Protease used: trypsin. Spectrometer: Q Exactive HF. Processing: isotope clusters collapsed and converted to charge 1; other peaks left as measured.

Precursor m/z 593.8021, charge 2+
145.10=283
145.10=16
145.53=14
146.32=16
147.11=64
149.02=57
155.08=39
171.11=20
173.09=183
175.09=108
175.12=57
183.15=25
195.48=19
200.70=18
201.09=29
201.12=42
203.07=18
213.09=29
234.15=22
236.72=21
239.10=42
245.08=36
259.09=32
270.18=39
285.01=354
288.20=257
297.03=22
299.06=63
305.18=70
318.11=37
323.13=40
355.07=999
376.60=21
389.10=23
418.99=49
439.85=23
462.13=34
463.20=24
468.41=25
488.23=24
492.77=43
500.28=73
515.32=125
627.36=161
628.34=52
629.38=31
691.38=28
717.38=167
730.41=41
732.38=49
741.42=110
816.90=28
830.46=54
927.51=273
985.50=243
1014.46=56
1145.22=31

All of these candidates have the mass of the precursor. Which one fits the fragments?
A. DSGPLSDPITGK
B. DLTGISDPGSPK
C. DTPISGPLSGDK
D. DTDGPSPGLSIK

The answer is A.

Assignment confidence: 0.99
Ions assigned: y1 (147.11), y3 (305.18), y5 (515.32), y7 (717.38), y8 (830.46), y9 (927.51), y10++ (492.77), b2 (203.07)